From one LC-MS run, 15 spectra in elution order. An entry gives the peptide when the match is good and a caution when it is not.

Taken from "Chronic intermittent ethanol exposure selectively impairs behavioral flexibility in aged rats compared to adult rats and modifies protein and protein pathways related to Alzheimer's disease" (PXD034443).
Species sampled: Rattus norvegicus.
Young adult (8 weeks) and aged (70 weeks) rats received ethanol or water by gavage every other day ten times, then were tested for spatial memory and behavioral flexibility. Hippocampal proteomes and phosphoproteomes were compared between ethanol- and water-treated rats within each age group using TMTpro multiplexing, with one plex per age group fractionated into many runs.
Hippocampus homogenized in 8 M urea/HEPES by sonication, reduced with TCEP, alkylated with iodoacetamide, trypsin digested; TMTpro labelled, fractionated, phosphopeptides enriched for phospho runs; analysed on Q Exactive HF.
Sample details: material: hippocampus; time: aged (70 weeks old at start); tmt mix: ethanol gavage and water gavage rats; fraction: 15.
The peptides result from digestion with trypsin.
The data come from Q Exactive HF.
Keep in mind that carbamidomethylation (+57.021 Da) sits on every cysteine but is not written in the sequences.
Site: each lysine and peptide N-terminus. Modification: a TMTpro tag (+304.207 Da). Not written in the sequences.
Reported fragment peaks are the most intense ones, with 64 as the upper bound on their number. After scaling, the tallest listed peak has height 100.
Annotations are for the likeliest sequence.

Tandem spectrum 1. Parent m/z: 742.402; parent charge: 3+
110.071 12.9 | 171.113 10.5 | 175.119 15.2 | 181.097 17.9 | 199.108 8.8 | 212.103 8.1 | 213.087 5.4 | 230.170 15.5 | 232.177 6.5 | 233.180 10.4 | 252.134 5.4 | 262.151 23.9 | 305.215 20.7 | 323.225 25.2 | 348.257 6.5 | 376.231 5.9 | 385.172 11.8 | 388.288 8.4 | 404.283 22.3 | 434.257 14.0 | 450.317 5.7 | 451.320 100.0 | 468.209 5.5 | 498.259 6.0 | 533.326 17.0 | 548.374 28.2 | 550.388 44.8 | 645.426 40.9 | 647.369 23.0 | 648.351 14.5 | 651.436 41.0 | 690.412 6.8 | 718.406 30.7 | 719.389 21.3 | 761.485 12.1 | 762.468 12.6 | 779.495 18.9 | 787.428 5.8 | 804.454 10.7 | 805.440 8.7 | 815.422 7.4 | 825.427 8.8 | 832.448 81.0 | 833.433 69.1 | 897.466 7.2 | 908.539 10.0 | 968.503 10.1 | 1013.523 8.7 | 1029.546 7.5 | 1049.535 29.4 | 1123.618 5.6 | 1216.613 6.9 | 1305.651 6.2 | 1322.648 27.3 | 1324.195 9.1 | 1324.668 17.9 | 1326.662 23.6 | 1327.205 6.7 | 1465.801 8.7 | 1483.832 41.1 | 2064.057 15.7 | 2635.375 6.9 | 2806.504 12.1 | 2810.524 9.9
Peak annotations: 451.32 y1, 833.43 b5, 550.39 y2, 651.44 y3, 718.41 b4, 647.37 b3, 404.28 b1, 305.22 tag ion, 779.50 y4, 533.33 b2, 762.47 y4-NH3, 761.49 y4-H2O, 385.17 internal AN(+0.98)PT, 908.54 y5, 805.44 a5, 1013.52 b7-H2O, 815.42 b5-H2O, 1216.61 b9, 690.41 a4, 1123.62 y7
Sequences that fit:
1. VENAN(+0.98)PTANTEQTVK: 65%
2. VEN(+0.98)ANPTANTEQTVK: 25%

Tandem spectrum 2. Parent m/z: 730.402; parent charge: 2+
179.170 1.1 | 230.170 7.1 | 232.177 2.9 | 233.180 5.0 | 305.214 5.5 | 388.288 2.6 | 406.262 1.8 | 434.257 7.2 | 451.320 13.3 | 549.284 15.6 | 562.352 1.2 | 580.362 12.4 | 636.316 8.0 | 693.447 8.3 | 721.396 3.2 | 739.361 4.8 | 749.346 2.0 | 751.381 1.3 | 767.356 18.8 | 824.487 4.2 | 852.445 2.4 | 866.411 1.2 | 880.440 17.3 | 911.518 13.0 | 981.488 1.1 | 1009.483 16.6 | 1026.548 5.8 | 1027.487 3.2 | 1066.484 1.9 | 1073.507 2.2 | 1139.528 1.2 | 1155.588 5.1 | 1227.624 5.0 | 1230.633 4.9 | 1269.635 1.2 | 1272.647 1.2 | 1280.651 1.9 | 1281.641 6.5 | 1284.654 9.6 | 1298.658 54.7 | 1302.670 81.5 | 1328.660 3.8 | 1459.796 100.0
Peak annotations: 1459.80 precursor, 767.36 b4, 880.44 b5, 1009.48 b6, 549.28 b2, 451.32 y1, 911.52 y5, 580.36 y2, 693.45 y3, 636.32 b3, 434.26 b1, 1026.55 y6, 305.21 tag ion, 739.36 a4, 824.49 y4, 721.40 precursor-H2O²⁺, 852.45 a5, 749.35 b4-H2O, 406.26 a1, 562.35 y2-H2O, 981.49 a6
Sequences that fit:
1. EDSMIEK: 99%
Explained intensity: 56%
Protein: Mitochondrial proton/calcium exchanger protein (Letm1, Q5XIN6)

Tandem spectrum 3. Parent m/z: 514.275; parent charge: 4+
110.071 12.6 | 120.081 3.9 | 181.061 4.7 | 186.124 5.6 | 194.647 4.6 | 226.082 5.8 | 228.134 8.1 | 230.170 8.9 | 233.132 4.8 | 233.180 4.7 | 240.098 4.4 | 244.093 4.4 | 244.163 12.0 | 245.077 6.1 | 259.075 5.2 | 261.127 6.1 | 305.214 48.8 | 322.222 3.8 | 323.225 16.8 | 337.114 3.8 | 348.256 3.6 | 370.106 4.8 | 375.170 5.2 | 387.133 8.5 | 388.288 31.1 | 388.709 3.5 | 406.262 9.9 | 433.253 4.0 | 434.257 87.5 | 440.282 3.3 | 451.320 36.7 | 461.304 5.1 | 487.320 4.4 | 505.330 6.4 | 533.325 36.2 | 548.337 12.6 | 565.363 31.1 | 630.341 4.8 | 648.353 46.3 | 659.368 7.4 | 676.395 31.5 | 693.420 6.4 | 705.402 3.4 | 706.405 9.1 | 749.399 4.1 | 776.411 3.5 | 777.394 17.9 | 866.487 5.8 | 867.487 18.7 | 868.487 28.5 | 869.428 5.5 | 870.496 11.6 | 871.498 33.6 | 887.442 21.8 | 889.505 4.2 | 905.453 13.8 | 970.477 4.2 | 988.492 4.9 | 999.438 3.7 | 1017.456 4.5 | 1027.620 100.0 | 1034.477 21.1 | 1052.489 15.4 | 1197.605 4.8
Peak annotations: 434.26 b1, 305.21 tag ion, 648.35 b3, 451.32 y1, 533.33 b2, 676.40 y3, 565.36 y2, 887.44 b5-H2O, 1034.48 b6-H2O, 777.39 b4, 1052.49 b6, 905.45 b5, 548.34 y2-NH3, 406.26 a1, 228.13 internal LN, 659.37 y3-NH3, 505.33 a2, 261.13 internal M(+15.99)L, 245.08 internal DE, 226.08 internal Q(-17.03)N, 375.17 internal M(+15.99)LN, 988.49 b6-CH4SO, 233.13 internal M(+15.99)L-CO, 630.34 b3-H2O, 889.51 y5, 749.40 a4
Sequences that fit:
1. EVDEQM(+15.99)LNVQ(-17.03)NK: 35%
2. EVDEQM(+15.99)LN(-17.03)VQNK: 30%
3. EVDEQM(+15.99)LNVQN(-17.03)K: 5%

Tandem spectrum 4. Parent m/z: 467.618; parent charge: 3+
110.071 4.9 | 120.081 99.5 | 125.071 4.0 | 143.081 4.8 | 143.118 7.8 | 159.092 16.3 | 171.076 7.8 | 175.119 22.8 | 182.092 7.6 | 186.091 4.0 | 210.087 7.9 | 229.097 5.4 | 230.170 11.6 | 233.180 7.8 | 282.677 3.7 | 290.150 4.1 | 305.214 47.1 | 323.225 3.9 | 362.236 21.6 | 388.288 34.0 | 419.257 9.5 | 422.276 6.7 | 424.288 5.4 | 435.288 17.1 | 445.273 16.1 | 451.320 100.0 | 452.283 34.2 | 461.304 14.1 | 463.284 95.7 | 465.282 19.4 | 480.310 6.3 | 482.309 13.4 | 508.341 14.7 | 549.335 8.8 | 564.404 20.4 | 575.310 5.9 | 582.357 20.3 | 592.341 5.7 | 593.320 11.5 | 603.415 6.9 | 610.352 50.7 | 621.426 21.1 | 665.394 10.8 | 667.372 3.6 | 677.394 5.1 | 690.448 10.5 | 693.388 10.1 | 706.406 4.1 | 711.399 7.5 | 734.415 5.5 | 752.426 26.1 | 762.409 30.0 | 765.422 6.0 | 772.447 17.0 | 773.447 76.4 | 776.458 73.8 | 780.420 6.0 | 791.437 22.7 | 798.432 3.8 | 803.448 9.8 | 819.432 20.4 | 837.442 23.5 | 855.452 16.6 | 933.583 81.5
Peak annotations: -
Sequences that fit: unidentified

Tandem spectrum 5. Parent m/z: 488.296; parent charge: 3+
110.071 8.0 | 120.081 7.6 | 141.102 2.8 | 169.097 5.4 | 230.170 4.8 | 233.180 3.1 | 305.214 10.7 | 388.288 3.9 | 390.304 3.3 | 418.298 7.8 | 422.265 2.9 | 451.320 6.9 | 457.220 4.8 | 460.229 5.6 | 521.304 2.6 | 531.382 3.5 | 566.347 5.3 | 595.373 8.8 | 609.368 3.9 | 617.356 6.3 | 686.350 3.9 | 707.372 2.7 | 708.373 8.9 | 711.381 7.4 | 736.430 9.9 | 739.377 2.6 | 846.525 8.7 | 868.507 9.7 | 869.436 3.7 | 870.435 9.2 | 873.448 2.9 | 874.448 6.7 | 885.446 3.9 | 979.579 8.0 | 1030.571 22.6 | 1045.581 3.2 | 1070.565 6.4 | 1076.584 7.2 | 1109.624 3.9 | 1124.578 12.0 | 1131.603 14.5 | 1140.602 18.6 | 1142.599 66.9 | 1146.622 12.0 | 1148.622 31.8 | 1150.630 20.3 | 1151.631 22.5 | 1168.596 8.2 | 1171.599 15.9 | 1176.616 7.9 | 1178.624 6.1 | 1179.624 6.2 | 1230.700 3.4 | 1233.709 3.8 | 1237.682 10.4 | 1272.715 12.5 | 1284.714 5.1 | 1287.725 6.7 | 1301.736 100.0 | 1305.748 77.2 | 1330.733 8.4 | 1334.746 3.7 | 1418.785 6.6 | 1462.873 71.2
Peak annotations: 1462.87 precursor, 305.21 tag ion, 868.51 b5, 595.37 y3, 418.30 b1, 451.32 y1, 531.38 b2, 390.30 a1, 1045.58 y7
Sequences that fit:
1. IISLDGSK + a sodium ion in place of a proton (+21.982 Da) (site open): 30%

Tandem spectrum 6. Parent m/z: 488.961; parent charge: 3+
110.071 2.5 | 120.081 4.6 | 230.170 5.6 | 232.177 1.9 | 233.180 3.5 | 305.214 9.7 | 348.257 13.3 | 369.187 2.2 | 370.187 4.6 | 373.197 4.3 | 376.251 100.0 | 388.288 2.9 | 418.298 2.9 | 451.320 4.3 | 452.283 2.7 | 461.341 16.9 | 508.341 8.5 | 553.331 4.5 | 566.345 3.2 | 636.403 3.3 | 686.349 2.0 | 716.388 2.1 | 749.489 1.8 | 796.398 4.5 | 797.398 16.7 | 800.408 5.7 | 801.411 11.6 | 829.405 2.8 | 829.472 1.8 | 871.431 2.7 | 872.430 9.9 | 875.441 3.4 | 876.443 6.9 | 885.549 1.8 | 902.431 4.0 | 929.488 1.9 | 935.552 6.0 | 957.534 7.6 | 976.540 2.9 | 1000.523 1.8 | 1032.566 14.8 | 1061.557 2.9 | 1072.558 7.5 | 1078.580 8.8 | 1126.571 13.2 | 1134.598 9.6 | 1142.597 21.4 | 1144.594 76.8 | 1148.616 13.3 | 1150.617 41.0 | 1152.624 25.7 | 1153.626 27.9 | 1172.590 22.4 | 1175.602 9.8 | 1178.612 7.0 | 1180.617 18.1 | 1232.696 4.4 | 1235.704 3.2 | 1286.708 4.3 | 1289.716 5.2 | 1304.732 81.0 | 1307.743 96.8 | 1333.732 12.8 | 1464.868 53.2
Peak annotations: 376.25 b1, 1464.87 precursor, 461.34 a2, 348.26 a1, 305.21 tag ion, 508.34 y2, 957.53 b6, 120.08 immonium F, 451.32 y1, 636.40 b3, 976.54 y6, 716.39 y4, 829.47 y5, 749.49 b4
Sequences that fit:
1. AIFLADGK, carrying a sodium ion in place of a proton (+21.982 Da) at an undetermined site: 90%
Protein: Coronin-1B (Coro1b, O89046)

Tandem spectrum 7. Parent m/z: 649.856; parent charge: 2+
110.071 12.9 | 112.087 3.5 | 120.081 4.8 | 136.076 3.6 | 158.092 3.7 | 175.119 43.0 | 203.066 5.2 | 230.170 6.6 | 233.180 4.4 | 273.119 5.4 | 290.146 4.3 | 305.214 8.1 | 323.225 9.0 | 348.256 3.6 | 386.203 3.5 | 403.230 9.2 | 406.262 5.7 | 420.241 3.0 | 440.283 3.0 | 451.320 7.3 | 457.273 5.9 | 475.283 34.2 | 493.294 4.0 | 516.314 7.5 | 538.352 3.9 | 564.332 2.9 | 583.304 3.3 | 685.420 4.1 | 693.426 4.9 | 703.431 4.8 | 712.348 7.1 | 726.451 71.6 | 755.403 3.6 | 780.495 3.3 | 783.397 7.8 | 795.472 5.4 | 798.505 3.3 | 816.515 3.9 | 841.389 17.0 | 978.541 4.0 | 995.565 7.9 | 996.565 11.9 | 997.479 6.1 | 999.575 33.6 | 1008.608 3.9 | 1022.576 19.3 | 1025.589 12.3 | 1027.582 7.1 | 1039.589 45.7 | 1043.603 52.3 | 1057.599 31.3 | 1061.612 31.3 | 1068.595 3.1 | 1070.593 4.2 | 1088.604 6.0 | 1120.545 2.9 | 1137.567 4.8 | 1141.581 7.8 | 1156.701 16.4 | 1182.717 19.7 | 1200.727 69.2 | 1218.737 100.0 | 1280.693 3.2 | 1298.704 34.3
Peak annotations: 726.45 y6, 175.12 y1, 1298.70 precursor, 475.28 b2-H3PO4, 403.23 y3, 305.21 tag ion, 783.40 b4, 516.31 y4, 406.26 b1, 273.12 y2-NH3, 795.47 y7-H3PO4, 290.15 y2, 685.42 b4-H3PO4, 158.09 y1-NH3, 755.40 a4, 386.20 y3-NH3, 112.09 immonium R-NH3, 798.51 b5-H3PO4
Sequences that fit:
1. TS(+79.97)PLLLDR: 99%
Explained intensity: 29%

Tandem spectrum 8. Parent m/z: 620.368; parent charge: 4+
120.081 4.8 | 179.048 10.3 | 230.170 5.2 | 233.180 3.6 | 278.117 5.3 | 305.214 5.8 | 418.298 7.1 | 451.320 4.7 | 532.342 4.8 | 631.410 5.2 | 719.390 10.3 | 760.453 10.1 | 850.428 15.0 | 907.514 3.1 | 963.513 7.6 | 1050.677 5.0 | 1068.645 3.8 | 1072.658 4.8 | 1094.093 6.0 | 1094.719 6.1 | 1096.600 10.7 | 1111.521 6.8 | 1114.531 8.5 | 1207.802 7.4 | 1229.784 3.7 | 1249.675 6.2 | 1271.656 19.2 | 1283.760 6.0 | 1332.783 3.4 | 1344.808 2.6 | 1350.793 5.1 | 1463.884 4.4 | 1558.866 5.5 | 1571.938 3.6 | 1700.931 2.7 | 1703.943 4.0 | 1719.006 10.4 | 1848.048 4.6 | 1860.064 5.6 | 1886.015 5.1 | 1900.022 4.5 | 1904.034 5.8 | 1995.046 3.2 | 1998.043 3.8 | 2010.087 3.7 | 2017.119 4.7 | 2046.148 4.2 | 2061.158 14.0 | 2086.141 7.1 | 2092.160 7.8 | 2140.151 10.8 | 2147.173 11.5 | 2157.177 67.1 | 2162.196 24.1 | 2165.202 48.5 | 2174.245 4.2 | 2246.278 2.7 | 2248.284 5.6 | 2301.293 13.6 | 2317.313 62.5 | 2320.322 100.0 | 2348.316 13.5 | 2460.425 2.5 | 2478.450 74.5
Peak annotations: 2478.45 precursor, 1271.66 b9, 2061.16 y13, 1719.01 y9, 760.45 b5, 1207.80 y5, 418.30 b1, 1094.72 y4, 305.21 tag ion, 631.41 b4, 120.08 immonium F, 532.34 b3, 451.32 y1, 1848.05 y10, 1571.94 y8, 907.51 b6, 1344.81 y6
Sequences that fit:
1. LGGVEFNIDLPNKK with a sodium ion in place of a proton (+21.982 Da) (unlocalised): 40%

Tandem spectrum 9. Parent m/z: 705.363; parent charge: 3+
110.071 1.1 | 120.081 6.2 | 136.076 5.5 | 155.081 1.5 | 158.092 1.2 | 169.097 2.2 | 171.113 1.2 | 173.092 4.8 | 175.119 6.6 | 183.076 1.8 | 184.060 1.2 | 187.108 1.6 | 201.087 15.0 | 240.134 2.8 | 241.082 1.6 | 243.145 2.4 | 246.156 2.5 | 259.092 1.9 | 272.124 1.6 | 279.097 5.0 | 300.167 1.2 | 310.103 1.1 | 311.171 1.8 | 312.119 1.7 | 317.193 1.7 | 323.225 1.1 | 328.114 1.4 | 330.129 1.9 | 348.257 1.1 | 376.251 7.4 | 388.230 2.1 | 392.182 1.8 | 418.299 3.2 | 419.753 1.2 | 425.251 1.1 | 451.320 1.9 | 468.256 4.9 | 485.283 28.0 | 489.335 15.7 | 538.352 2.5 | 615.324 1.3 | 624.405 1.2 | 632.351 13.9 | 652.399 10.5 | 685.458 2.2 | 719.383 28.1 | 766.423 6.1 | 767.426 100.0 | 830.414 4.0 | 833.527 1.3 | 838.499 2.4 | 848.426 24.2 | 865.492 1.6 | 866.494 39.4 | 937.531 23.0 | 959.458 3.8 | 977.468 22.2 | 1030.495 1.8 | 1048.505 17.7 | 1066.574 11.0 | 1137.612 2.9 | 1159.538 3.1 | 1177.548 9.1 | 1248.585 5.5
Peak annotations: 767.43 b4, 866.49 b5, 719.38 y7, 485.28 y5, 848.43 y8, 937.53 b6, 977.47 y9, 1048.51 y10, 489.34 b2, 201.09 internal AE, 632.35 y6, 1066.57 b7, 652.40 b3, 1177.55 y11, 376.25 b1, 175.12 y1, 120.08 immonium F, 136.08 immonium Y, 1248.59 y12, 279.10 internal YD, 468.26 y5-NH3, 173.09 internal AE-CO, 830.41 y8-H2O, 959.46 y9-H2O, 1159.54 y11-H2O, 1137.61 b8, 240.13 internal PAA, 246.16 y2, 838.50 a5, 243.15 y5²⁺, 169.10 internal PA, 388.23 y4, 259.09 internal EE, 330.13 internal EAE, 311.17 internal PAAA, 183.08 internal AE-H2O, 392.18 internal LYD, 1030.50 y10-H2O, 312.12 internal EAE-H2O, 317.19 y3, 272.12 internal AEA, 241.08 internal EE-H2O, 615.32 y6-NH3, 171.11 internal VA, 300.17 y3-NH3, 158.09 y1-NH3, 624.41 a3, 348.26 a1
Sequences that fit:
1. ALYDVAEAEESFPAAAR: 99%
Explained intensity: 94%
Protein: Metabotropic glutamate receptor 5 (Grm5, P31424)

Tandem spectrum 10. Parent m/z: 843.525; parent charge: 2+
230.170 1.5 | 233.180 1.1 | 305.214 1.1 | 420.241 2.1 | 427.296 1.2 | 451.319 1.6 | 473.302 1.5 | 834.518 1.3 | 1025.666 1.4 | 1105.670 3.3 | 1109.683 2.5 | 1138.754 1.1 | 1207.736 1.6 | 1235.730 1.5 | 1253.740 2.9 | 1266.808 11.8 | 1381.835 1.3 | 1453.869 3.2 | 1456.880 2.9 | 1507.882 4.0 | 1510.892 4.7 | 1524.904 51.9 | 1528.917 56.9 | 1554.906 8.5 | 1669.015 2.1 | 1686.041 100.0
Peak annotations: -
Sequences that fit: no reliable match

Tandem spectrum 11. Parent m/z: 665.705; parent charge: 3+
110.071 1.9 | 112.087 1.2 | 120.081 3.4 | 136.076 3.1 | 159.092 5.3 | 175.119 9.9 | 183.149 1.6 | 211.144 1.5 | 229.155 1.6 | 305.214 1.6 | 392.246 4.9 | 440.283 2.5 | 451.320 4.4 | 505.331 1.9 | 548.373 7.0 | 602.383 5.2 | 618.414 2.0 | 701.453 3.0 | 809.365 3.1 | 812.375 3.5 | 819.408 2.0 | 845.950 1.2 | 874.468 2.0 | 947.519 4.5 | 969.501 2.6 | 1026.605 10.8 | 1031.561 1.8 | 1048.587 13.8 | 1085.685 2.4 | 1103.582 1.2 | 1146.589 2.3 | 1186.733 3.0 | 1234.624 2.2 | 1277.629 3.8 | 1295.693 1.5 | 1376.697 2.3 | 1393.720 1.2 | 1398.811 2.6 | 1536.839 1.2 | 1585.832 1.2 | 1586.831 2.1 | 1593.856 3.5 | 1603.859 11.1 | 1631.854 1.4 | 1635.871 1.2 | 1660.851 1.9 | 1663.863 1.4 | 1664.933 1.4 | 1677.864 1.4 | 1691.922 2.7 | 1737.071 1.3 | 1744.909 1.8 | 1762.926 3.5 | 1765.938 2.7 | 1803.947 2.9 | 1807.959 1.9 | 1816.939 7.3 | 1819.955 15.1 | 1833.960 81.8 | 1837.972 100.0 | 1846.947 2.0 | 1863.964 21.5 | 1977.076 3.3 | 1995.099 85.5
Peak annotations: 1995.10 precursor, 1603.86 y14, 1026.61 y9, 175.12 y1, 602.38 b3, 392.25 b1, 1277.63 y11-NH3, 1593.86 b12, 701.45 b4, 1803.95 b14-NH3, 969.50 b6, 1146.59 y10-NH3, 1376.70 y12-NH3, 1586.83 y14-NH3, 305.21 tag ion, 1295.69 b9, 1536.84 b11, 1393.72 y12, 112.09 immonium R-NH3
Sequences that fit:
1. SPLVMDVLNIQGVQR and a sodium ion in place of a proton (+21.982 Da), position not fixed by the fragments: 40%

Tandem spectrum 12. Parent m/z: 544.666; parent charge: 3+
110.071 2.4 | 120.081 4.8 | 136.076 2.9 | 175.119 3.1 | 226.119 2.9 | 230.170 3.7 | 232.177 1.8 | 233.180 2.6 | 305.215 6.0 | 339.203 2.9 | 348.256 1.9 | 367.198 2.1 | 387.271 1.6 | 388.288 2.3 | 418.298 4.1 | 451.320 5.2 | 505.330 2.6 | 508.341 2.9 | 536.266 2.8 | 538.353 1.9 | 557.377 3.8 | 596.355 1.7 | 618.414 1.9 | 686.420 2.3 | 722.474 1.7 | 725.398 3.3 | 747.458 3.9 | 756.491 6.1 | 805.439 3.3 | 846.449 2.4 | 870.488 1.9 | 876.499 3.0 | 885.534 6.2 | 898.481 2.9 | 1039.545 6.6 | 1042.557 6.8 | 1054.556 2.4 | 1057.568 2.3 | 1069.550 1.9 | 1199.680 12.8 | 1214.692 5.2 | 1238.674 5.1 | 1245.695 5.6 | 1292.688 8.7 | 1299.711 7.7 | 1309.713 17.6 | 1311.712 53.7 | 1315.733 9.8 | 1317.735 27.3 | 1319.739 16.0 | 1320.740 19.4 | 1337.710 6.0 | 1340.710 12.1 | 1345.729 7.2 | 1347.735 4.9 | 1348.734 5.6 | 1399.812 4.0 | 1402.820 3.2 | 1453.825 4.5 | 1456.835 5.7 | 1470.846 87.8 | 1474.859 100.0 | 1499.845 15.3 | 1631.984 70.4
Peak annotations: 1631.98 precursor, 885.53 y5, 305.22 tag ion, 451.32 y1, 1214.69 y8, 418.30 b1, 747.46 b4, 508.34 y2, 898.48 b5, 505.33 b2, 870.49 a5, 618.41 b3
Sequences that fit:
1. LSLEELLGK, carrying a sodium ion in place of a proton (+21.982 Da) at an undetermined site: 40%

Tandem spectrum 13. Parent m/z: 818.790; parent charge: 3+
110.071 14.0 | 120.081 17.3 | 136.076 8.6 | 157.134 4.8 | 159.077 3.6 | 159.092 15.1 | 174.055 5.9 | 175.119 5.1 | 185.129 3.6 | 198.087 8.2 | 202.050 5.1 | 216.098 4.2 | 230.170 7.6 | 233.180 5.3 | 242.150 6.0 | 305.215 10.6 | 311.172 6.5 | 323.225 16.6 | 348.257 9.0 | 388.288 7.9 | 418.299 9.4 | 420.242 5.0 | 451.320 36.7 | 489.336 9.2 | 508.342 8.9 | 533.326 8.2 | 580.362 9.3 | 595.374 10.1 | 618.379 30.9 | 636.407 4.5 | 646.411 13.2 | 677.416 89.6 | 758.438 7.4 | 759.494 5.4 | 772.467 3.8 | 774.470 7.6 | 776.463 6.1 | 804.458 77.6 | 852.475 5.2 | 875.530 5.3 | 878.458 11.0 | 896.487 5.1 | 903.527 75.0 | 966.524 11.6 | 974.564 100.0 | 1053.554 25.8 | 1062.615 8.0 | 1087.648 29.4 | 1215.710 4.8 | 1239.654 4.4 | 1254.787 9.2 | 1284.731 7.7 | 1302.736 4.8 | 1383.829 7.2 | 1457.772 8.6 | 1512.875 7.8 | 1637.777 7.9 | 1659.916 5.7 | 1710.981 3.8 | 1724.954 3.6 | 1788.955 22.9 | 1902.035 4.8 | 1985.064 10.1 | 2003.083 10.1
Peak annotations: 974.56 b6, 677.42 y3, 804.46 b4, 903.53 b5, 451.32 y1, 618.38 b3, 1087.65 b7, 1053.55 y6, 159.09 immonium W, 966.52 y5, 878.46 y4-NH3, 305.22 tag ion, 418.30 b1, 580.36 y2, 489.34 b2, 198.09 internal QS-H2O, 1284.73 b9-H2O, 776.46 a4, 242.15 internal IQ, 875.53 a5, 1302.74 b9, 157.13 internal AI-CO, 1215.71 b8, 1239.65 y8, 216.10 internal QS, 159.08 internal SA, 185.13 internal AI
Sequences that fit:
1. LAEWVAIQSVSAW(+31.99)PEK: 90%
Explained intensity: 67%
Protein: Cytosolic non-specific dipeptidase (Cndp2, Q6Q0N1)

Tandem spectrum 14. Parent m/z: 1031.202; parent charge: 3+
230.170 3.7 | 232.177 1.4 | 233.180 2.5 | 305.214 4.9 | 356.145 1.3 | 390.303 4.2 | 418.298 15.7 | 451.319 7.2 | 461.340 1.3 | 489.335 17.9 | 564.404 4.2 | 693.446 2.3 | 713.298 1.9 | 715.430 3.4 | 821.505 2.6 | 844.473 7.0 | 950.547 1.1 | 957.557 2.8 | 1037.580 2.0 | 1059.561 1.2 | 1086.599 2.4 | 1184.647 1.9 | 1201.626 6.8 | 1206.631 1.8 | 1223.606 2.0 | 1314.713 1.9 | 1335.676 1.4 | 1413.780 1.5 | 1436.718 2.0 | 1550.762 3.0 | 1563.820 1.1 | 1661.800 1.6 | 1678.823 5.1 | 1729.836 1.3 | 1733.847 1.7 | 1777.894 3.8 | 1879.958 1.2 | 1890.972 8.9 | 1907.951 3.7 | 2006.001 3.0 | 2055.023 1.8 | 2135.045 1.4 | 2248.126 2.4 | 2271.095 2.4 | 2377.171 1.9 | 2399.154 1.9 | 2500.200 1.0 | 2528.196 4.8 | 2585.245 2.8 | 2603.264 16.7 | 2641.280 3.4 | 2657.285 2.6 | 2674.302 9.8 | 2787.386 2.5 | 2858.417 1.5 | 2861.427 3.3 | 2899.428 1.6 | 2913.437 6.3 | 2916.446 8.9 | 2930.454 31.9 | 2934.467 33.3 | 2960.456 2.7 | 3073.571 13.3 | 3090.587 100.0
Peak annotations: 489.34 b2, 2603.26 y19, 418.30 b1, 2674.30 y20, 1890.97 y13, 451.32 y1, 844.47 b5, 1201.63 b8, 1678.82 y11, 305.21 tag ion, 2528.20 b19, 390.30 a1, 564.40 y2, 1777.89 y12, 1907.95 b14, 715.43 b4, 2641.28 b20, 2006.00 y14, 1550.76 y10, 2585.25 y19-H2O, 957.56 b6, 2657.29 y20-NH3, 821.51 y4, 1086.60 b7, 2271.10 b17, 2248.13 y16, 693.45 y3, 1436.72 y9, 1037.58 y6, 1314.71 b9, 2399.15 b18, 2377.17 y17, 1184.65 y7, 713.30 internal PEELED, 2055.02 b15, 1661.80 y11-NH3, 1413.78 b10, 1335.68 y8, 2135.05 y15, 461.34 a2, 356.15 internal PEE, 1879.96 a14, 950.55 y5, 2500.20 a19
Sequences that fit:
1. LAPEELEDLVQNTEFSEQELK with a sodium ion in place of a proton (+21.982 Da) (unlocalised): 90%

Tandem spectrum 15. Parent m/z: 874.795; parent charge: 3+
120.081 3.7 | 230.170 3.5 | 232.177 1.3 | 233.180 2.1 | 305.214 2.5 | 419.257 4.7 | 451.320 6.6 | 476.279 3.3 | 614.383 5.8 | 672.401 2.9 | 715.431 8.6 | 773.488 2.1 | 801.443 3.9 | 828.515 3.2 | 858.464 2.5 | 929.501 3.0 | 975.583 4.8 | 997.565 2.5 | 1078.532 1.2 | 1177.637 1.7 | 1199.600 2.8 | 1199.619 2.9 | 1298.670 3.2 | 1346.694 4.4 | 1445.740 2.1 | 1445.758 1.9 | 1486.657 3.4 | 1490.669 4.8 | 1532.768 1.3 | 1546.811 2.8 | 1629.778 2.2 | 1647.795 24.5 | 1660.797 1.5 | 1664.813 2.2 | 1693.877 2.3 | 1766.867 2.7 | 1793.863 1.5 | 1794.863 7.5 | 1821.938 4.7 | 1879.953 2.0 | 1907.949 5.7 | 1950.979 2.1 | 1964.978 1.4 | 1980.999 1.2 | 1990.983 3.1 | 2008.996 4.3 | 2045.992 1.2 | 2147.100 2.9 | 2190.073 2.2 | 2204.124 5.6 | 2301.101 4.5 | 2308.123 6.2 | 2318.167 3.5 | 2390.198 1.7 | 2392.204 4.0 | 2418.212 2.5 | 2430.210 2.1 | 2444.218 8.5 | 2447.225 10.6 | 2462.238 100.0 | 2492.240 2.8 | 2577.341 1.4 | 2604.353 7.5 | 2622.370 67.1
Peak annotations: -
Sequences that fit: unassigned